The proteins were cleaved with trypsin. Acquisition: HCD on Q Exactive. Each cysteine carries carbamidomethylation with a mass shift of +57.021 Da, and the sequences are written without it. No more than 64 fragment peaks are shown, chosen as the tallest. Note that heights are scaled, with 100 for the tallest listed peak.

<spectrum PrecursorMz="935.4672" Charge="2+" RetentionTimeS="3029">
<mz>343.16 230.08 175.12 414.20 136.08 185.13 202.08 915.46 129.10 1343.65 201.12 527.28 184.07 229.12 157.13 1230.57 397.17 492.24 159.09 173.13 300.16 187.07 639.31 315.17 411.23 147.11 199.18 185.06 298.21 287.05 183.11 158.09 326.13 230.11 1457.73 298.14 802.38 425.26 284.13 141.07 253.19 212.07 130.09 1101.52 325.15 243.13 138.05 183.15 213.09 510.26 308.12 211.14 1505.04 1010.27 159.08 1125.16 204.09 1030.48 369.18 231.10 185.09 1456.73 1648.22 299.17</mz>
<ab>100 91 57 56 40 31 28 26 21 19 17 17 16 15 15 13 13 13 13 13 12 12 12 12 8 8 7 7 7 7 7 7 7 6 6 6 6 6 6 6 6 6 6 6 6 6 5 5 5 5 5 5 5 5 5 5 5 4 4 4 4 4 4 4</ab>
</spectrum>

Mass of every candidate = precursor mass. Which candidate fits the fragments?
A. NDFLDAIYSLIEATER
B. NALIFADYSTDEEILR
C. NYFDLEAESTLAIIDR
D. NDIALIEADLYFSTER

Candidate D.

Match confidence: 99%
Peak assignments:
| m/z | ion |
|---|---|
| 175.12 | y(1) |
| 492.24 | y(4) |
| 639.31 | y(5) |
| 802.38 | y(6) |
| 915.46 | y(7) |
| 1030.48 | y(8) |
| 1101.52 | y(9) |
| 1230.57 | y(10) |
| 1343.65 | y(11) |
| 1456.73 | y(12) |
| 230.08 | b(2) |
| 343.16 | b(3) |
| 414.20 | b(4) |
| 527.28 | b(5) |
| 158.09 | y(1)-NH3 |
| 212.07 | b(2)-H2O |
| 325.15 | b(3)-H2O |
| 326.13 | b(3)-NH3 |
| 397.17 | b(4)-NH3 |
| 510.26 | b(5)-NH3 |
| 202.08 | a(2) |
| 315.17 | a(3) |
| 157.13 | int(IA-CO) |
| 159.08 | int(AD-CO) |
| 185.13 | int(IA) |
| 187.07 | int(AD) |
| 201.12 | int(DI-CO) |
| 213.09 | int(TE-H2O) |
| 229.12 | int(DI) |
| 231.10 | int(TE) |
| 243.13 | int(IE) |
| 298.21 | int(IAL) |
| 300.16 | int(DIA) |
| 136.08 | imm Y |
| 1457.73 | y(12) 13C |